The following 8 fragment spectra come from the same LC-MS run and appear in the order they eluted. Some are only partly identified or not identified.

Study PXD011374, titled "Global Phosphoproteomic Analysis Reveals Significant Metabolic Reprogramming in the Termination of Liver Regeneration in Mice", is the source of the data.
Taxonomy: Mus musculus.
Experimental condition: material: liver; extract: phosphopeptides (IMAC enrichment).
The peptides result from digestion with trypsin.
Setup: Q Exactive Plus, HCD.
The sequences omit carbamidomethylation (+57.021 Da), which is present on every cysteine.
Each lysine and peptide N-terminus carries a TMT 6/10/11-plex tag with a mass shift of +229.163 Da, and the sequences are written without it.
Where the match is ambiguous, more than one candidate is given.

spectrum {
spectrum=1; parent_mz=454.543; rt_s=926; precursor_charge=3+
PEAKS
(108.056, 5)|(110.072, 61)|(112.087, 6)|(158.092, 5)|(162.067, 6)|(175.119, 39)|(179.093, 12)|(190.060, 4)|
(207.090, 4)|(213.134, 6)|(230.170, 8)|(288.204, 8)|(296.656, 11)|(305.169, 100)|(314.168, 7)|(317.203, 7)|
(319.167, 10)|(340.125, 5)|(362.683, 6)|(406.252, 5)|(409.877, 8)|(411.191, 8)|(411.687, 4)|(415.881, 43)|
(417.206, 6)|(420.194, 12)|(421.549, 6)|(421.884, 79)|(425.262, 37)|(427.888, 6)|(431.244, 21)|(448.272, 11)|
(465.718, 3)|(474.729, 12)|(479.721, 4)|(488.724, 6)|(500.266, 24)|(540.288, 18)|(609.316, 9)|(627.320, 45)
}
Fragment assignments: 175.119 y1, 288.204 y2, 425.262 y3, 213.134 y3^2, 540.288 y4, 627.320 y5, 314.168 y5^2, 317.203 b1, 431.244 b2, 158.092 y1-NH3, 609.316 y5-H2O, 417.206 y7-H3PO4^2, 500.266 b3-H3PO4, 319.167 b4-H3PO4^2, 362.683 b5-H3PO4^2, 420.194 b6-H3PO4^2, 488.724 b7-H3PO4^2, 421.884 parent-H3PO4^3, 340.125 int(HSD), 110.072 immonium H, 112.087 immonium R-NH3, 230.170 cleaved tag
Potential peptides:
- SNS[Phospho]HSDHIR | 99%
PTMs: phosphorylation on S3
Chemical formula: C49[13C]4H86N18[15N]O21P
Calculated mass: 1360.6088 Da
Cleavages seen: 7 of 8

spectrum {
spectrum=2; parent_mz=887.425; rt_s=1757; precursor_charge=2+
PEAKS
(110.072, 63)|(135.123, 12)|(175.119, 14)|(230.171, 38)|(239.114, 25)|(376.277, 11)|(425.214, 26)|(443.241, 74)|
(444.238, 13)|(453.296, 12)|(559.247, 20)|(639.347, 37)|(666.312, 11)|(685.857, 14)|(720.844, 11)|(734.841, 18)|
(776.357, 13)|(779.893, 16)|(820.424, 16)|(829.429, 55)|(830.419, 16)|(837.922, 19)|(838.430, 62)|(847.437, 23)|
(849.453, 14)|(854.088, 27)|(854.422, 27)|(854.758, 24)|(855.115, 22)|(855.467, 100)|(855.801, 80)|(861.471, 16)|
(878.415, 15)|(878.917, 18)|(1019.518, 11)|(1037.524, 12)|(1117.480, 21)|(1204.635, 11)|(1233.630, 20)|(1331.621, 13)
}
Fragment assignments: 639.347 y6, 1233.630 y12, 1331.621 b11, 666.312 b11^2, 734.841 b12^2, 425.214 y4-H2O, 443.241 b3-H3PO4, 1037.524 b9-H3PO4, 1117.480 b9-H2O, 559.247 b9-H2O^2, 685.857 b12-H3PO4^2, 776.357 b13-H2O^2, 779.893 b14-H3PO4^2, 838.430 parent-H3PO4^2, 878.415 parent-H2O^2, 878.917 parent-NH3^2, 239.114 int(TH), 110.072 immonium H, 230.171 cleaved tag
Potential peptides:
- GSS[Phospho]PTHSATPVHTSV | 70%
- GS[Phospho]SPTHSATPVHTSV | 5%
- GSSPTHS[Phospho]ATPVHTSV | 5%
- another sequence or form | 20%
Too few site-determining ions to place the modification firmly.
From protein: Phosphatidylinositol-3-phosphate phosphatase MTMR1 (Mtmr1, Q9Z2C4)
Taxon: Mus musculus

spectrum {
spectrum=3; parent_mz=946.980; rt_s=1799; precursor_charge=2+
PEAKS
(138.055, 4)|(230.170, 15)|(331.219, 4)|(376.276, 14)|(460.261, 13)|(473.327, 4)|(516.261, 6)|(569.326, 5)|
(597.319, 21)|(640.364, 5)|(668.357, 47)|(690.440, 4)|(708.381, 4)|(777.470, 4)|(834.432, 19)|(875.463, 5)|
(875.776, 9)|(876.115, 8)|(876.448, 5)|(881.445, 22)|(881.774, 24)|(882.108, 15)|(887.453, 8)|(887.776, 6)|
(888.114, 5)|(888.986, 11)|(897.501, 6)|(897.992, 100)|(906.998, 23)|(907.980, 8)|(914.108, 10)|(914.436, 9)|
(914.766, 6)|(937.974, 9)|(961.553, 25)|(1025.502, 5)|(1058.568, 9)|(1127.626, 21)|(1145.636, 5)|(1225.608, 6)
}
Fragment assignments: 376.276 y1, 690.440 y5, 777.470 y6, 961.553 y8, 1225.608 y10, 331.219 b1, 460.261 b2, 597.319 b3, 668.357 b4, 1127.626 y10-H3PO4, 834.432 b6-H3PO4, 569.326 a3, 640.364 a4, 897.992 parent-H3PO4^2, 937.974 parent-H2O^2, 230.170 cleaved tag
Potential peptides:
- TEHAPS[Phospho]PSSGGTVK | 99%
PTMs: phosphorylation on S6
Chemical formula: C72[13C]8H132N19[15N]2O29P
Calculated mass: 1891.9447 Da
Cleavages seen: 8 of 13
From protein: Cyclin-dependent kinase 13 (Cdk13, Q69ZA1)
Taxon: Mus musculus

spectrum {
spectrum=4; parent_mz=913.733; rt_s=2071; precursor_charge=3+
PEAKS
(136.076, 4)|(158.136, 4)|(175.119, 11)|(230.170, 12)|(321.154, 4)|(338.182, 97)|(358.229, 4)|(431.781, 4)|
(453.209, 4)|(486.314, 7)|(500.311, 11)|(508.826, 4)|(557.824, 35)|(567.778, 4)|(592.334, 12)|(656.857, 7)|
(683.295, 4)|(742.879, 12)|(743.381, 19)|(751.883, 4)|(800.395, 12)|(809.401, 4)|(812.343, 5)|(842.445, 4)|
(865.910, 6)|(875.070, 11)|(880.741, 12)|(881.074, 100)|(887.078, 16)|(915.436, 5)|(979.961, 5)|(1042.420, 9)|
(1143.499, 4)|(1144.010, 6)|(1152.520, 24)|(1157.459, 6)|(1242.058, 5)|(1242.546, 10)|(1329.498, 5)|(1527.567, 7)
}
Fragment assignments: 175.119 y1, 338.182 y2, 453.209 y3, 683.295 y5, 812.343 y6, 1157.459 y9, 1329.498 y11, 358.229 b1, 431.781 b3^2, 500.311 b4^2, 557.824 b5^2, 321.154 y2-NH3, 1527.567 y13-H3PO4, 592.334 b6-H3PO4^2, 656.857 b7-H3PO4^2, 742.879 b9-H3PO4^2, 800.395 b10-H3PO4^2, 915.436 b12-H3PO4^2, 979.961 b13-H3PO4^2, 1152.520 b16-H3PO4^2, 881.074 parent-H3PO4^3, 136.076 immonium Y, 230.170 cleaved tag, 743.381 b9-H3PO4^2 iso1
Potential peptides:
- QKFHDS[Phospho]EGDDTEETEDYR | 99%
PTMs: phosphorylation on S6
Chemical formula: C106[13C]8H170N27[15N]2O47P
Calculated mass: 2738.1751 Da
Cleavages seen: 11 of 17
From protein: Bcl-2-associated transcription factor 1 (Bclaf1, Q8K019)
Taxon: Mus musculus

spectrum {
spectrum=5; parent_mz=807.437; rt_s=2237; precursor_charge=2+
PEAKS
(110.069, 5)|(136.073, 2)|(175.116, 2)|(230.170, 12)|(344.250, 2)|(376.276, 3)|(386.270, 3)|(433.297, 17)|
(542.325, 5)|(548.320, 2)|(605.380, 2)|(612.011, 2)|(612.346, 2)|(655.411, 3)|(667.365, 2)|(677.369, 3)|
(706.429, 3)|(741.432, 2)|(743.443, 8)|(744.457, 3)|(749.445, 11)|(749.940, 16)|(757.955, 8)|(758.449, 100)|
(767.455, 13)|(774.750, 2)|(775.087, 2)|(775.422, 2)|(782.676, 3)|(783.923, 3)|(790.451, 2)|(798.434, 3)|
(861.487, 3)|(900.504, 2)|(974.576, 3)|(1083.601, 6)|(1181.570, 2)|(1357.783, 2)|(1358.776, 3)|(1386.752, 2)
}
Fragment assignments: 376.276 y1, 433.297 y2, 548.320 y3, 677.369 y4, 790.451 y5, 861.487 y6, 974.576 y7, 386.270 b1, 1181.570 b8, 542.325 b3-H3PO4, 655.411 b4-H3PO4, 1083.601 b8-H3PO4, 758.449 parent-H3PO4^2, 798.434 parent-H2O^2, 230.170 cleaved tag
Potential peptides:
- RSS[Phospho]LAIEDGK | 60%
- RS[Phospho]SLAIEDGK | 40%
Too few site-determining ions to place the modification firmly.
From protein: Pleckstrin homology domain-containing family G member 3 (Plekhg3, Q4VAC9)
Taxon: Mus musculus

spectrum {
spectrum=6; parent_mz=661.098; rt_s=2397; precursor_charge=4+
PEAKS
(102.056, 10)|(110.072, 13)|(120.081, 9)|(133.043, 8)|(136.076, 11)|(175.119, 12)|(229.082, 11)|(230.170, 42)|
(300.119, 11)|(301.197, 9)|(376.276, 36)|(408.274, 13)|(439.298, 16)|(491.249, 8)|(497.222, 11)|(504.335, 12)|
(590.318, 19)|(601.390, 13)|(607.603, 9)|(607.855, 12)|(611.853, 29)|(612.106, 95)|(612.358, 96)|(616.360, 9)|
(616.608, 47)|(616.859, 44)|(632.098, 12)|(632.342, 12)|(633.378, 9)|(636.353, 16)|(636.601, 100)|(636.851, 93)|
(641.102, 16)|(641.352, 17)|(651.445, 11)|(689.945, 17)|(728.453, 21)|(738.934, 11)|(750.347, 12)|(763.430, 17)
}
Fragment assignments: 376.276 y1, 728.453 y5, 738.934 y9^2, 491.249 b2, 590.318 b3, 750.347 b4, 689.945 y9-H3PO4^2, 636.601 parent-H3PO4^4, 102.056 immonium E, 133.043 immonium C(cam), 230.170 cleaved tag, 636.851 parent-H3PO4^4 iso1
Potential peptides:
- CTVCNEATPIKT[Phospho]PPTGK | 85%
- another sequence or form | 15%
PTMs: phosphorylation on T12
Chemical formula: C102[13C]12H193N25[15N]3O36PS2
Calculated mass: 2640.3625 Da
Cleavages seen: 6 of 16
From protein: Type 2 phosphatidylinositol 4,5-bisphosphate 4-phosphatase (Pip4p2, Q9CZX7)
Taxon: Mus musculus

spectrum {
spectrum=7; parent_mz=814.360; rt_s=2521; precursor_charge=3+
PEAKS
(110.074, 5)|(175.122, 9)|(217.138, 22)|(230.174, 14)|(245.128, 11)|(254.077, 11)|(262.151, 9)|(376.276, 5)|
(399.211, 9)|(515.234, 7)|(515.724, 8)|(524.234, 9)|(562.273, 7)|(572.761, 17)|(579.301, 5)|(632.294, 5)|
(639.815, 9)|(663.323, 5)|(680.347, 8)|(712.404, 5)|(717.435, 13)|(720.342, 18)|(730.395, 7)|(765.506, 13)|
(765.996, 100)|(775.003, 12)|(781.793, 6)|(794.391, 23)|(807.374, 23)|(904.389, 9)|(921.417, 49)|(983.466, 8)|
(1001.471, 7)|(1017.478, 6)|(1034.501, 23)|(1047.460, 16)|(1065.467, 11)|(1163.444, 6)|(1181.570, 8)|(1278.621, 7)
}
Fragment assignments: 262.151 y2, 399.211 y3, 562.273 y4, 663.323 y5, 720.342 y6, 807.374 y7, 921.417 y8, 1034.501 y9, 1181.570 y10, 1278.621 y11, 639.815 y11^2, 579.301 b3, 680.347 b4, 794.391 b5, 1163.444 b8, 904.389 y8-NH3, 1017.478 y9-NH3, 730.395 b5-CH4SO, 1065.467 b8-H3PO4, 245.128 int(PF)
Potential peptides:
- TM[Oxidation]TTNSS[Phospho]DPFLNSGTYHSR | 55%
- TM[Oxidation]TTNS[Phospho]SDPFLNSGTYHSR | 45%
Too few site-determining ions to place the modification firmly.
From protein: Transcriptional coactivator YAP1 (Yap1, P46938)
Taxon: Mus musculus

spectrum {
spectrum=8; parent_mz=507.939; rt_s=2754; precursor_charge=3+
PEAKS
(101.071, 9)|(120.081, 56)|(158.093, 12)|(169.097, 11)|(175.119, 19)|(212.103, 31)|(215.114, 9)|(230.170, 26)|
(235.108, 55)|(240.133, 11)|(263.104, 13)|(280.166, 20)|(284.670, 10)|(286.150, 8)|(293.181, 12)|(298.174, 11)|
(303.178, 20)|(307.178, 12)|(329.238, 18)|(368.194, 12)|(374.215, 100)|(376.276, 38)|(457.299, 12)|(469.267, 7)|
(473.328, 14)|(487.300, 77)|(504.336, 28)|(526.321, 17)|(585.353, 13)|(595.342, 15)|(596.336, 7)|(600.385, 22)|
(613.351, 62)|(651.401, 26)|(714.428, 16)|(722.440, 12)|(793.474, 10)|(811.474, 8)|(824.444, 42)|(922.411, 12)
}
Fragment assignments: 175.119 y1, 303.178 y3, 374.215 y4, 487.300 y5, 600.385 y6, 714.428 y7, 811.474 y8, 329.238 b1, 457.299 b2, 158.093 y1-NH3, 215.114 y2-NH3, 286.150 y3-NH3, 526.321 b3-H3PO4, 613.351 b4-H3PO4, 824.444 b6-H3PO4, 212.103 int(PN), 101.071 immonium Q, 230.170 cleaved tag
Potential peptides:
- VQS[Phospho]SPNLLAAGR | 60%
- VQSS[Phospho]PNLLAAGR | 35%
Too few site-determining ions to place the modification firmly.
From protein: Sorbin and SH3 domain-containing protein 2 (Sorbs2, Q3UTJ2)
Taxon: Mus musculus